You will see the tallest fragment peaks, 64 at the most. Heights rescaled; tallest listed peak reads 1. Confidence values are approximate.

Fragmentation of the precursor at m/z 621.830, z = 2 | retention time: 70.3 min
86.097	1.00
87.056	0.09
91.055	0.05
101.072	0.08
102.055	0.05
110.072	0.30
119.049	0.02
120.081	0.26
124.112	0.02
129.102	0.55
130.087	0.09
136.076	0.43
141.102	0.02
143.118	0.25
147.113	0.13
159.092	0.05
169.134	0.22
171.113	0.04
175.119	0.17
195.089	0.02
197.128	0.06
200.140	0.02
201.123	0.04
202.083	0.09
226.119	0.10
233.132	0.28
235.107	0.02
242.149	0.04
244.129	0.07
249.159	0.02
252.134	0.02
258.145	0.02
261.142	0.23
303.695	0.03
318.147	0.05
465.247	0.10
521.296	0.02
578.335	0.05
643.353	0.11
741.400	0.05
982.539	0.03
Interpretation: M(+15.99)LGALYLGFNK, secure
PTMs: oxidation on M1; Molecular formula: C58H91N13O15S; Monoisotopic mass: 1241.6478 Da; Bond coverage: 6 of 10; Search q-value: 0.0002; Measured neutral mass: 1241.645 Da
Annotation: 147.11 is y1; 465.25 is y4; 578.34 is y5; 741.40 is y6; 982.54 is y9; 318.15 is b3; 129.10 is y1-H2O; 130.09 is y1-NH3; 244.13 is y2-NH3; 197.13 is b2-CH4SO; 233.13 is a2; 143.12 is internal-LG-CO; 171.11 is internal-LG; 242.15 is internal-LGA; 86.10 is L/I immonium; 87.06 is N immonium; 120.08 is F immonium; 136.08 is Y immonium

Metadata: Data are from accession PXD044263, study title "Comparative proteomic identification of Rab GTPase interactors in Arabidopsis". The sample was sourced from Arabidopsis thaliana. The sample: strain: Col-0; material: roots; treatment: naphthyl acetic acid; dose: 5 µM; time: 3 days after treatment (17 days growth); medium: 0.3x Murashige and Skoog, 1% sucrose, liquid; extract: anti-GFP co-immunoprecipitation of crosslinked microsomes. The digest was prepared with trypsin. Mass spectrometer: Q Exactive.